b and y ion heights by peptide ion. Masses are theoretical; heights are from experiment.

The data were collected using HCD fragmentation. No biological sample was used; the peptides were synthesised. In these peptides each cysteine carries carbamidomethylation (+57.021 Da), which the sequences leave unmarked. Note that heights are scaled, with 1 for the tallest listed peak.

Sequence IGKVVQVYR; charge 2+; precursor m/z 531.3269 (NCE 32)
664.378 (1.00) "y5"
763.446 (0.88) "y6"
474.785 (0.44) "y8++"
565.309 (0.33) "y4"
398.276 (0.31) "b4"
446.274 (0.26) "y7++"
948.562 (0.26) "y8"
299.208 (0.13) "b3"
437.251 (0.10) "y3"
175.119 (0.09) "y1"
891.541 (0.09) "y7"
338.182 (0.06) "y2"
497.345 (0.05) "b5"
171.113 (0.03) "b2"
625.403 (0.02) "b6"
724.472 (0.01) "b7"

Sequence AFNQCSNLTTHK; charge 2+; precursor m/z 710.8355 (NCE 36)
960.457 (1.00) "y8"
284.172 (0.87) "y2"
800.426 (0.81) "y7"
219.113 (0.65) "b2"
385.219 (0.63) "y3"
486.267 (0.58) "y4"
333.156 (0.43) "b3"
1202.558 (0.38) "y10"
713.394 (0.36) "y6"
599.351 (0.32) "y5"

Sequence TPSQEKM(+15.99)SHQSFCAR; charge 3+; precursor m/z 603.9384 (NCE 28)
806.354 (1.00) "y13++"
768.346 (0.39) "y6"
640.287 (0.38) "y5"
762.838 (0.24) "y12++"
199.108 (0.23) "b2"
585.764 (0.22) "b10++"
634.287 (0.21) "y10++"
698.808 (0.20) "y11++"
521.735 (0.17) "b9++"
543.241 (0.12) "b5"
854.880 (0.12) "y14++"
453.205 (0.10) "b8++"
453.206 (0.10) "y7++"
905.403 (0.10) "b8"
905.405 (0.10) "y7"
553.255 (0.09) "y4"
414.198 (0.07) "b4"
175.119 (0.07) "y1"
629.280 (0.06) "b11++"
384.677 (0.05) "y6++"

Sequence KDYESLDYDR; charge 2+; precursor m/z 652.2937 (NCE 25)
1175.485 (1.00) "y9"
453.209 (0.73) "y3"
1060.458 (0.69) "y8"
768.352 (0.68) "y6"
175.119 (0.59) "y1"
244.129 (0.49) "b2"
897.395 (0.32) "y7"
568.236 (0.28) "y4"
851.378 (0.28) "b7"
681.320 (0.23) "y5"
536.235 (0.21) "b4"
407.193 (0.20) "b3"
1129.468 (0.16) "b9"
736.351 (0.09) "b6"
623.267 (0.07) "b5"
290.146 (0.05) "y2"
530.733 (0.02) "y8++"
1014.441 (0.02) "b8"
588.246 (0.01) "y9++"

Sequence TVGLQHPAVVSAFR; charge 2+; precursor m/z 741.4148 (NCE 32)
846.483 (1.00) "y8"
983.542 (0.30) "y9"
258.145 (0.20) "b3"
641.357 (0.19) "y12++"
636.346 (0.16) "b6"
492.275 (0.11) "y9++"
1111.601 (0.10) "y10"
201.123 (0.10) "b2"
749.430 (0.06) "y7"
579.325 (0.06) "y5"
1281.706 (0.06) "y12"
175.119 (0.06) "y1"
371.229 (0.06) "b4"
480.257 (0.05) "y4"
499.287 (0.05) "b5"
690.891 (0.04) "y13++"
423.745 (0.04) "y8++"
678.393 (0.04) "y6"
612.846 (0.02) "y11++"
733.399 (0.02) "b7"
903.505 (0.02) "b9"
556.304 (0.02) "y10++"
322.187 (0.01) "y2"
393.224 (0.01) "y3"
804.436 (0.01) "b8"
1002.573 (0.01) "b10"
1224.685 (0.01) "y11"
1160.642 (0.01) "b12"
1307.711 (0.01) "b13"

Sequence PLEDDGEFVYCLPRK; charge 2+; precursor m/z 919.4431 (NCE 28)
836.445 (1.00) "y6"
1082.582 (0.66) "y8"
1268.646 (0.62) "y10"
400.267 (0.58) "y3"
570.241 (0.55) "b5"
211.144 (0.49) "b2"
455.214 (0.47) "b4"
935.513 (0.46) "y7"
1627.742 (0.44) "y13"
673.381 (0.39) "y5"
814.375 (0.37) "y13++"
1498.699 (0.37) "y12"
340.187 (0.35) "b3"
870.917 (0.31) "y14++"
1383.673 (0.31) "y11"
756.305 (0.28) "b7"
513.351 (0.26) "y4"
903.373 (0.23) "b8"
1002.441 (0.22) "b9"
1211.624 (0.13) "y9"
846.390 (0.10) "b14++"
749.853 (0.09) "y12++"
1740.826 (0.08) "y14"
1165.505 (0.07) "b10"
692.340 (0.07) "y11++"
634.826 (0.06) "y10++"
1325.535 (0.06) "b11"
1438.620 (0.06) "b12"
627.262 (0.06) "b6"
303.214 (0.05) "y2"
147.113 (0.02) "y1"
541.794 (0.01) "y8++"

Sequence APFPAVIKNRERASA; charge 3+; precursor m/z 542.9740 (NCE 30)
656.378 (1.00) "y12++"
729.912 (0.40) "y13++"
169.097 (0.14) "b2"
607.852 (0.07) "y11++"
778.439 (0.06) "y14++"
316.166 (0.06) "b3"
572.333 (0.04) "y10++"
522.799 (0.02) "y9++"
404.225 (0.01) "y4"

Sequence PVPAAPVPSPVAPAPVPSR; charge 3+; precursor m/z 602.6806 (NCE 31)
723.415 (1.00) "y7"
555.325 (0.63) "y5"
436.255 (0.50) "b5"
197.128 (0.45) "b2"
362.211 (0.27) "y7++"
794.452 (0.22) "y8"
278.166 (0.22) "y5++"
1174.658 (0.21) "y12"
359.204 (0.16) "y3"
626.362 (0.14) "y6"
397.730 (0.10) "y8++"
805.457 (0.10) "y17++"
175.119 (0.09) "y1"
632.377 (0.07) "b7"
893.520 (0.07) "y9"
365.218 (0.05) "b4"
1370.779 (0.04) "y14"
685.893 (0.03) "y14++"
816.461 (0.03) "b9"
533.308 (0.03) "b6"
313.685 (0.03) "y6++"
294.181 (0.03) "b3"
587.833 (0.03) "y12++"
721.412 (0.02) "y15++"

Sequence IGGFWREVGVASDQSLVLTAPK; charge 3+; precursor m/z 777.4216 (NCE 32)
244.166 (1.00) "y2"
1002.516 (0.85) "b9"
828.519 (0.69) "y8"
529.334 (0.58) "y5"
628.403 (0.57) "y6"
1101.584 (0.57) "b10"
416.250 (0.46) "y4"
315.203 (0.44) "y3"
741.487 (0.37) "y7"
1172.621 (0.33) "b11"
1158.636 (0.29) "y11"
945.494 (0.29) "b8"
1229.674 (0.23) "y12"
956.578 (0.22) "y9"
228.134 (0.21) "b3"
171.113 (0.21) "b2"
1071.604 (0.21) "y10"
147.113 (0.19) "y1"
1109.087 (0.19) "y21++"
501.761 (0.19) "b9++"
1374.680 (0.18) "b13"
846.426 (0.18) "b7"
1259.653 (0.11) "b12"
717.383 (0.09) "b6"
795.389 (0.09) "b15++"
978.531 (0.08) "y18++"
551.296 (0.07) "b10++"
1080.576 (0.06) "y20++"
586.814 (0.06) "b11++"
473.251 (0.05) "b8++"
1385.763 (0.05) "y14"
687.844 (0.04) "b13++"
423.716 (0.04) "b7++"

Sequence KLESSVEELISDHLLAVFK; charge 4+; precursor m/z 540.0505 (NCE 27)
571.832 (1.00) "y10++"
515.290 (0.89) "y9++"
628.374 (0.58) "y11++"
692.895 (0.58) "y12++"
644.361 (0.54) "b6"
545.293 (0.53) "b5"
757.417 (0.52) "y13++"
902.447 (0.37) "b8"
773.404 (0.21) "b7"
294.181 (0.11) "y2"
1029.573 (0.11) "y9"
471.774 (0.10) "y8++"
1015.531 (0.09) "b9"
414.261 (0.08) "y7++"
451.727 (0.07) "b8++"
690.455 (0.07) "y6"
147.113 (0.06) "y1"
371.229 (0.06) "b3"
577.371 (0.05) "y5"
419.252 (0.05) "y11+++"
464.287 (0.04) "y4"
387.206 (0.04) "b7++"
458.261 (0.04) "b4"
942.541 (0.04) "y8"
393.250 (0.04) "y3"
1142.657 (0.03) "y10"
197.128 (0.02) "y3++"

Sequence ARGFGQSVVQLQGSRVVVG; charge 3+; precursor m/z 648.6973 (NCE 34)
803.416 (1.00) "b8"
786.424 (0.95) "b15++"
801.458 (0.85) "y8"
673.399 (0.82) "y7"
885.492 (0.69) "b17++"
914.542 (0.61) "y9"
704.347 (0.53) "b7"
835.958 (0.50) "b16++"
902.484 (0.49) "b9"
175.108 (0.49) "y2"
1042.600 (0.35) "y10"
1030.543 (0.32) "b10"
617.315 (0.22) "b6"
402.212 (0.16) "b8++"
1141.669 (0.13) "y11"
352.677 (0.12) "b7++"
451.746 (0.11) "b9++"
616.378 (0.10) "y6"
1143.627 (0.10) "b11"
572.317 (0.07) "b11++"
515.775 (0.07) "b10++"
489.257 (0.06) "b5"
309.161 (0.05) "b6++"
274.176 (0.04) "y3"